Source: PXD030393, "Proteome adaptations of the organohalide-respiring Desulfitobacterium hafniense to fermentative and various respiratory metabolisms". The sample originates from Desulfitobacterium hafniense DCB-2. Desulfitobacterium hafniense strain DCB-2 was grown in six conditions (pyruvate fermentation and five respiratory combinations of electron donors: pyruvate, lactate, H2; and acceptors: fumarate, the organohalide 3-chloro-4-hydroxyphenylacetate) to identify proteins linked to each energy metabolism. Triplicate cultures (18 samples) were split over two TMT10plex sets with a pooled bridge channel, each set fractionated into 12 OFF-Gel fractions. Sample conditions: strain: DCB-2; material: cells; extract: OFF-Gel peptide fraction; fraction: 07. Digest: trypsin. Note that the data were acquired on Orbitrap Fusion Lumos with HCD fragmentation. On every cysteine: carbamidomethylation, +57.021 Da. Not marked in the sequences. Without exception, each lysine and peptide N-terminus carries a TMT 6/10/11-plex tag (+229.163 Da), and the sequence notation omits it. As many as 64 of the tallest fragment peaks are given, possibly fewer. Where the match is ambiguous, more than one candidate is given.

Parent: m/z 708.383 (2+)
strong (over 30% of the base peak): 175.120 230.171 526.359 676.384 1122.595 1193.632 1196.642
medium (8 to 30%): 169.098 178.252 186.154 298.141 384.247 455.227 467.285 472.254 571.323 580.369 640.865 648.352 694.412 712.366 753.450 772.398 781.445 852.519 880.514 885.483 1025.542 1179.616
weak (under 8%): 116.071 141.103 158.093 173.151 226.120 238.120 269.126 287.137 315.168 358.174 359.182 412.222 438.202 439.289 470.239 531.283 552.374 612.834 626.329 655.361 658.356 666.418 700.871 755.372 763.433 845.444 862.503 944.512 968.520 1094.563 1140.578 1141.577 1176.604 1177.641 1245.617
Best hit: PGM[Oxidation]INSVPAER
Reliability: 95%
Mods: oxidation on M3 | Molecular formula: C57[13C]4H103N16[15N]O19S | Theoretical neutral mass: 1414.7441 Da | Share of listed intensity explained: 53% | From protein: Dihydropteroate synthase DHPS (Dhaf_2792, B8FX97) | Residues: 94-104 | Protein's organism: Desulfitobacterium hafniense | Measured neutral mass: 1414.751 Da | Order not shown by the fragments: P1-G2, P8-E10
Ions assigned: {"158.093": "y1-17", "175.120": "y1", "230.171": "whole tag", "287.137": "y2-17", "298.141": "int. PAE", "315.168": "int. INS", "358.174": "y3-17", "384.247": "b2", "455.227": "y4-17", "467.285": "b3-64", "472.254": "y4", "531.283": "b3", "571.323": "y5", "580.369": "b4-64", "658.356": "y6", "676.384": "prec-64^2+", "694.412": "b5-64", "755.372": "y7-17", "772.398": "y7", "781.445": "b6-64", "845.444": "b6", "880.514": "b7-64", "885.483": "y8", "944.512": "b7", "968.520": "y9-64", "1025.542": "y10-64", "1177.641": "b10-64"}